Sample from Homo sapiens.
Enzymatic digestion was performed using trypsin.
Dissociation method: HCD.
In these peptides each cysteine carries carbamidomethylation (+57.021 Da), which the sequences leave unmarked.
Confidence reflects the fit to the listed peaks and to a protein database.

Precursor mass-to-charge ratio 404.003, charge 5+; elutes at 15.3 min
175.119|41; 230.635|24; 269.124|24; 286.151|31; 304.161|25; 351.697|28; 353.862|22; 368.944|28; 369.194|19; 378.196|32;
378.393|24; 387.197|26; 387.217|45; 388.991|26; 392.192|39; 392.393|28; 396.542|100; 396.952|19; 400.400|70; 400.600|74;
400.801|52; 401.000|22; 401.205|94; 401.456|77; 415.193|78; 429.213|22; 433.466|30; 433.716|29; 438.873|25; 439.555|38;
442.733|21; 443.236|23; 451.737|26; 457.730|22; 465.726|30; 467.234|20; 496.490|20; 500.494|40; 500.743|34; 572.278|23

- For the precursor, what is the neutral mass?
  The neutral mass is 2014.979 Da, from (m/z − 1.00728) × 5.

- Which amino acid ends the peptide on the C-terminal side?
  Arginine, written R.

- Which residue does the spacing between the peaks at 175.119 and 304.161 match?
  The observed gap, 129.042, agrees with the residue mass of glutamate (E), 129.043.

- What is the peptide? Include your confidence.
  EREEREEREALERER (very strong, 99%)

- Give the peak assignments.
  y1 175.119
y3²⁺ 230.635
b2-NH3 269.124
b2 286.151
y2 304.161
y5²⁺ 351.697
y14⁵⁺ 378.196
y14⁵⁺ iso1 378.393
a3 387.197
y6²⁺ 387.217
y9³⁺ 396.542
parent-H2O⁵⁺ 400.400
parent-NH3⁵⁺ 400.600
parent-NH3⁵⁺ iso1 400.801
parent-NH3⁵⁺ iso2 401.000
b3 415.193
b10³⁺ 438.873
y10³⁺ 439.555
y7-H2O²⁺ 442.733
y3-NH3 443.236
y7²⁺ 451.737
y4-NH3 572.278